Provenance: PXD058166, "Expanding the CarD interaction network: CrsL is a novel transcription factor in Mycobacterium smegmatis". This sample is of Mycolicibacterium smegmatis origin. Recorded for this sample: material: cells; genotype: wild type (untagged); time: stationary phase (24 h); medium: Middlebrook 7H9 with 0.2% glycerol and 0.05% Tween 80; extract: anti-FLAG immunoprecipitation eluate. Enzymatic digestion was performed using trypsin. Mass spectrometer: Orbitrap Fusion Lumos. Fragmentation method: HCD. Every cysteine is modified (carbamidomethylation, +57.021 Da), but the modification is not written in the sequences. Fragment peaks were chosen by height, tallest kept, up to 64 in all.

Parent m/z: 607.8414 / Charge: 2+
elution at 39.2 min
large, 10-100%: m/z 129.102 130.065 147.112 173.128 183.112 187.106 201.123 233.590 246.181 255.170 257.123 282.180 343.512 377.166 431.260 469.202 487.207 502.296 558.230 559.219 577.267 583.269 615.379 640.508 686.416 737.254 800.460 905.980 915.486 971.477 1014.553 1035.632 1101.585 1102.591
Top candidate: LSVDNAIANAVK
Certainty: 0.99
Molecular formula: C52H91N15O18 | Calculated mass: 1213.6667 Da | Explained intensity: 77% | Bonds covered: 10 of 11 | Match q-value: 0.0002 | Protein's organism: Mycolicibacterium smegmatis | Order not shown by the fragments: N9-A10
What each peak is:
129.102,y1-H2O
147.112,y1
173.128,a2
183.112,b2-H2O
187.106,int SV
201.123,b2
246.181,y2
257.123,int ANA
282.180,b3-H2O
431.260,y4
502.296,y5
583.269,b6-NH3
615.379,y6
686.416,y7
800.460,y8
915.486,y9
1014.553,y10
1101.585,y11
1102.591,y11 isotope